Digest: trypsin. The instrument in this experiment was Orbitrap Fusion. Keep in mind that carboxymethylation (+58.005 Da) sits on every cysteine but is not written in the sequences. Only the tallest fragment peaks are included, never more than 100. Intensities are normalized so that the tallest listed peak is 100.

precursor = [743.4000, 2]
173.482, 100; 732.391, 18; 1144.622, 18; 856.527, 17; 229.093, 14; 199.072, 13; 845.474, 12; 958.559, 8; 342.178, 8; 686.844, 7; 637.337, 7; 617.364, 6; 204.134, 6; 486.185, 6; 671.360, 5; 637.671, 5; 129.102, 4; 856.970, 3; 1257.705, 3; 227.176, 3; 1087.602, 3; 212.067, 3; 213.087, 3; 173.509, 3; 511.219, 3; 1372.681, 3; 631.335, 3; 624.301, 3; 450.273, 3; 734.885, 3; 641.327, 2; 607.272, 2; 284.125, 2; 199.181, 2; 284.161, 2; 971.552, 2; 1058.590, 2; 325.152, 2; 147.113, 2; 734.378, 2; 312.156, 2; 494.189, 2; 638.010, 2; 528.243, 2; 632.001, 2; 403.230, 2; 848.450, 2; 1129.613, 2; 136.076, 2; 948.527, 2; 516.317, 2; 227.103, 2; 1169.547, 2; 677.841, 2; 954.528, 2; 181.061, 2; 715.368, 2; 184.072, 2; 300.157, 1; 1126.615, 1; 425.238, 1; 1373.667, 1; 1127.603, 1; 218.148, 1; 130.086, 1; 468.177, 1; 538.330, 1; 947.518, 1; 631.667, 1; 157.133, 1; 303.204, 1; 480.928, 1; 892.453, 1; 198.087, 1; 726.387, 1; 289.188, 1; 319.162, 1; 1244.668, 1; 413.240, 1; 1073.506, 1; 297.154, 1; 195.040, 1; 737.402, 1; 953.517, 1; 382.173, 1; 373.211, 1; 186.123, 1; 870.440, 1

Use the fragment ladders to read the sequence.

Precursor record: m/z 743.4000 | charge 2+ | neutral mass 1484.785 Da.

Reading the y ions from the C-terminus, with water plus a proton (19.018) as the start:
y1 147.113: +128.095 = K
y2 218.148: +71.035 = A
y3 289.188: +71.040 = A
y4 403.230: +114.042 = N
y5 516.317: +113.087 = L/I
y6 617.364: +101.047 = T
y7 732.391: +115.027 = perhaps D
y8 845.474: +113.083 = L/I
y9 958.559: +113.085 = L/I
y10 1087.602: +129.043 = E
y11 1144.622: +57.020 = G
y12 1257.705: +113.083 = L/I
Delta mass, final y ion to intact peptide (MH+): 228.09 = tentatively M + P, or N + N, order unknown

The b series goes from the N-terminus, and its starting value is a proton (1.007):
b2 229.093: +228.086 = tentatively M + P, or N + N, order unknown
b3 342.178: +113.085 = L/I
b ion 528.243: +186.065 = tentatively W, or A + D, or E + G, order unknown
b ion 641.327: +113.084 = L/I

So far the sequence reads <gap 228.086>LGELL<gap 115.027>TLNAAK, with masses in place of the unread parts. L stands for leucine or isoleucine, which have the same mass.

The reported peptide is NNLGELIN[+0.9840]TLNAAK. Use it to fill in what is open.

NN accounts for the 228.086 gap (calc. 228.086).
N[+0.9840] accounts for the 115.027 gap (calc. 115.027).
Its calculated mass is 1484.783 Da, and the precursor gives 1484.785.

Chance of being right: 99%
Identified fragments: y7 at 732.39; y11 at 1144.62; b2 at 229.09; y8 at 845.47; y9 at 958.56; b3 at 342.18; y6 at 617.36; y1-H2O at 129.10; y12 at 1257.71; y10 at 1087.60; b2-NH3 at 212.07; b5-NH3 at 511.22; b6-NH3 at 624.30; precursor-NH3++ at 734.89; b6 at 641.33; b3-NH3 at 325.15; y1 at 147.11; b5 at 528.24; y4 at 403.23; y5 at 516.32; y7-NH3 at 715.37; internal-LGE at 300.16; y11-H2O at 1126.62; y11-NH3 at 1127.60; y2 at 218.15; y1-NH3 at 130.09; y3 at 289.19; internal-LGEL at 413.24; b4-NH3 at 382.17